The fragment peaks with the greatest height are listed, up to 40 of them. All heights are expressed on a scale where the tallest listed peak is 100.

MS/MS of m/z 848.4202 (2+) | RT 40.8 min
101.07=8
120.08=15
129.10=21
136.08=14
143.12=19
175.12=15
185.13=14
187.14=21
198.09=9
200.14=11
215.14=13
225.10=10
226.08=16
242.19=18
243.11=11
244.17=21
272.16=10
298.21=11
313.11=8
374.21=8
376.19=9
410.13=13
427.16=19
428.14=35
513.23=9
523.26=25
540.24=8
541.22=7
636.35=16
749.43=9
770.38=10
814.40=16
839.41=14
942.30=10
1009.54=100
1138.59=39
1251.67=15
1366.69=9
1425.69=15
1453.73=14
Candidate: QNSDIEPYLIFSNR (confidence 99%)
Mods: none | Monoisotopic mass: 1694.8264 Da | Precursor mass error: -0.3 ppm | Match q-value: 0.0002 | Species: Equus caballus | Residues the ladder does not order: Q1-N2, P7-Y8, S12-N13
Assignments:
y8	1009.54
y9	1138.59
b4-17	428.14
y4	523.26
b4-18	427.16
y5	636.35
b2-17	226.08
y1	175.12
imm F	120.08
y10	1251.67
precursor-18^2	839.41
imm Y	136.08
y12	1453.73
b2	243.11
b2-18	225.10
y3	376.19
y6	749.43
y11	1366.69
b3-17	313.11
b5-18	540.24
a1	101.07
internal-PYL	374.21
b5-17	541.22

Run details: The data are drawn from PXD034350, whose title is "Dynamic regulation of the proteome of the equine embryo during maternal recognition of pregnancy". Organism(s): Equus caballus. Peptides were generated by digestion with trypsin. Spectra were acquired by HCD fragmentation; the instrument was Q Exactive HF.